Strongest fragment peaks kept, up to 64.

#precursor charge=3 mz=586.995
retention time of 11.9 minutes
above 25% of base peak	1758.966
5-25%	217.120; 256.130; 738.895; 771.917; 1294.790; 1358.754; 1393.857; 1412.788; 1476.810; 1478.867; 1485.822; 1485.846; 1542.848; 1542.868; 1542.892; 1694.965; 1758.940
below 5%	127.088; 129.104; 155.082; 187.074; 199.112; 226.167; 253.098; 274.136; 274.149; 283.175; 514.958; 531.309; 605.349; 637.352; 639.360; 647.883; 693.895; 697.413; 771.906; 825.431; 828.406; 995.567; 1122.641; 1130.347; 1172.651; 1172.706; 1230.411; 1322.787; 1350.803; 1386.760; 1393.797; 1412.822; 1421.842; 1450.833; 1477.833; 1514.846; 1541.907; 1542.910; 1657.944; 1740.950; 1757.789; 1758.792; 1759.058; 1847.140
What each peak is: [(217.120, "y2 +PT"), (274.136, "y3 +G"), (1476.810, "y13"), (738.895, "y13^2+"), (155.082, "b2 +GP"), (283.175, "b3 +K"), (637.352, "b11^2+"), (1386.760, "b12 +L"), (693.895, "b12^2+"), (1485.846, "b13 +V"), (1542.848, "b14 +G"), (771.917, "b14^2+"), (256.130, "y3-18"), (1421.842, "b13-64"), (1478.867, "b14-64"), (127.088, "a2"), (1758.966, "precursor")]
ID: GPKPLFRRM(ox)SSLVGPT
Match confidence: 90%
Formula: C78H131N23O21S
Share of listed intensity explained: 54%
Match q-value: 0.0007
Species: Homo sapiens
Precursor neutral mass: 1757.963 Da
Order not shown by the fragments: G1-P2, P4-S11, P15-T16

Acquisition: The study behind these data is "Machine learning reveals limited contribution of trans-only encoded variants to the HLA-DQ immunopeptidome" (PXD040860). Sample from Homo sapiens. Conditions of this sample: run type: fraction series; strain: IHW09084; material: HLA-homozygous B lymphoblastoid cells; medium: RPMI with 15% fetal bovine serum and sodium pyruvate; extract: HLA-DQ-bound peptides (SPVL3 antibody affinity eluate); fraction: RP-HPLC fraction 21. The peptides were not produced by a protease digestion step. Acquired on TripleTOF 5600.